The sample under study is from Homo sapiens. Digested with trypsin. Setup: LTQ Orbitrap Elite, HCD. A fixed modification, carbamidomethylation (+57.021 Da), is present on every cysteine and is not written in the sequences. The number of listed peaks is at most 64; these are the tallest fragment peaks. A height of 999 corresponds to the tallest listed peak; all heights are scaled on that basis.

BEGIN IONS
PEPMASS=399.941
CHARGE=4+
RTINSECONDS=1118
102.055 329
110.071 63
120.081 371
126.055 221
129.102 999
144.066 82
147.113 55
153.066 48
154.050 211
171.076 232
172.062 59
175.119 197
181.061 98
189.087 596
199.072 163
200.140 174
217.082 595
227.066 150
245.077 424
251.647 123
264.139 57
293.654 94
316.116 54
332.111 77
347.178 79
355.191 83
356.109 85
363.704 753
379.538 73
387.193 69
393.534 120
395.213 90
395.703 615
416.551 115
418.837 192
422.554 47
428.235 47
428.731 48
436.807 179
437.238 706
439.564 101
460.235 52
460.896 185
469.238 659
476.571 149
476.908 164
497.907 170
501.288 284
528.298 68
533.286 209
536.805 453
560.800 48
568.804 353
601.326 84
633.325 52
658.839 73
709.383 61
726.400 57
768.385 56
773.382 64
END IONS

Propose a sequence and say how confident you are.
SEDEAKFPTM(+15.99)NRR
Match confidence: secure, 99%

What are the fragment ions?
immonium E (102.055), immonium F (120.081), y1 (175.119), a2 (189.087), b2-H2O (199.072), b2 (217.082), y6+++ (264.139), int(DEA) (316.116), b3 (332.111), y5++ (347.178), y6-CH4SO++ (363.704), y9+++ (379.538), y6-NH3++ (387.193), y6++ (395.703), y10+++ (422.554), y3-NH3 (428.235), y7-CH4SO++ (437.238), y7-H2O++ (460.235), y11+++ (460.896), y7++ (469.238), y8-CH4SO++ (501.288), y4-CH4SO (528.298), y8++ (533.286), y9-CH4SO++ (536.805), y9++ (568.804), y10-CH4SO++ (601.326), y10++ (633.325), y6-CH4SO (726.400)

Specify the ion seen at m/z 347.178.
The peak at m/z 347.178 is assigned to y5++, which represents the last 5 residues (TMNRR), charge 2+.